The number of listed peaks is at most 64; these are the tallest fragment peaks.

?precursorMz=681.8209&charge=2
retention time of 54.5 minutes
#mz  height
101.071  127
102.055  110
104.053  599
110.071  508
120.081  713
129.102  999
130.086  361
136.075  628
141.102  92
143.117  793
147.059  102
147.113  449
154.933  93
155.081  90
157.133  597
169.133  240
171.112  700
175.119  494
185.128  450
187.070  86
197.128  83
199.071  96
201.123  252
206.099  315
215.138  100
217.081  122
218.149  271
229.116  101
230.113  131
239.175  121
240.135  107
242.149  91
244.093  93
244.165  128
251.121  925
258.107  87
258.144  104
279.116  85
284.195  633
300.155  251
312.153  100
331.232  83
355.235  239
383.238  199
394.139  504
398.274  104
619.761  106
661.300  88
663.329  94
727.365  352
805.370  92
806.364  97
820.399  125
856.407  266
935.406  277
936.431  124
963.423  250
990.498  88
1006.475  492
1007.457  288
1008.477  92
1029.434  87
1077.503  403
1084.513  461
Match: MFDLETNEHVK, 99%
Theoretical neutral mass: 1361.6286 Da | Intensity explained: 38% | Cleavages seen: 6 of 10 | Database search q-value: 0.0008 | Organism: Homo sapiens | Measured neutral mass: 1361.627 Da
Interpreted peaks: 147.113 (y1) | 383.238 (y3) | 727.365 (y6) | 856.407 (y7) | 1084.513 (y9) | 279.116 (b2) | 394.139 (b3) | 129.102 (y1-H2O) | 130.086 (y1-NH3) | 251.121 (a2) | 102.055 (imm. E) | 104.053 (imm. M) | 110.071 (imm. H) | 120.081 (imm. F)

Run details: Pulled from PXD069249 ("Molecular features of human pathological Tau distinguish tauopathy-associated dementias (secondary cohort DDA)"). Source organism: Homo sapiens. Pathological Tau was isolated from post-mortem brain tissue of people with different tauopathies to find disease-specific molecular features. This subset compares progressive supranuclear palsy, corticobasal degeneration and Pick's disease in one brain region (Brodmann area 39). Sample details: material: brain tissue, Brodmann area 39; extract: sarkosyl-insoluble fraction; clinical group: progressive supranuclear palsy. The enzyme used for digestion was trypsin. Acquisition details: instrument Q Exactive HF, fragmentation HCD.